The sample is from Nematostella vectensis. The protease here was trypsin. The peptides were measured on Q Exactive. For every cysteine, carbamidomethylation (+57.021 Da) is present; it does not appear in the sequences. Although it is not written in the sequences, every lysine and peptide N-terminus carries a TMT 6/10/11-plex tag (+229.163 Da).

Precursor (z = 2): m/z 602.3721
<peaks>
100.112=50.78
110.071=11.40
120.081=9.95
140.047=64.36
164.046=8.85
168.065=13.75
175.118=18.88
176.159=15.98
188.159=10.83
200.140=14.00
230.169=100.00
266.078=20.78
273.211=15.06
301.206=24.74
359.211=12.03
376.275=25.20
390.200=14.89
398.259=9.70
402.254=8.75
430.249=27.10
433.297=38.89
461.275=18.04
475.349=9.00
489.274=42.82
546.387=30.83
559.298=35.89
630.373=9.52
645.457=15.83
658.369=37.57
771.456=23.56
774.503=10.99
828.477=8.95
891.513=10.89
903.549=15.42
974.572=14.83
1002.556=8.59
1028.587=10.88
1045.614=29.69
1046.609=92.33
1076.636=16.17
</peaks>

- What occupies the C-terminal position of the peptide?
  Lysine (K)

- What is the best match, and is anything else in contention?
  AEEVIGK (high)

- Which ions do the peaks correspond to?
  376.275 (y1); 433.297 (y2); 546.387 (y3); 645.457 (y4); 774.503 (y5); 903.549 (y6); 301.206 (b1); 430.249 (b2); 559.298 (b3); 658.369 (b4); 771.456 (b5); 828.477 (b6); 273.211 (a1); 402.254 (a2); 630.373 (a4)

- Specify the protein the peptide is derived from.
  Uncharacterized protein (NEMVEDRAFT_v1g10193, A7SSX1), residues 624 to 630.

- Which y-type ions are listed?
  y1, y2, y3, y4, y5 and y6.

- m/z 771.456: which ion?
  m/z 771.456 is due to b5, that is, the first 5 residues (AEEVI), charge 1+.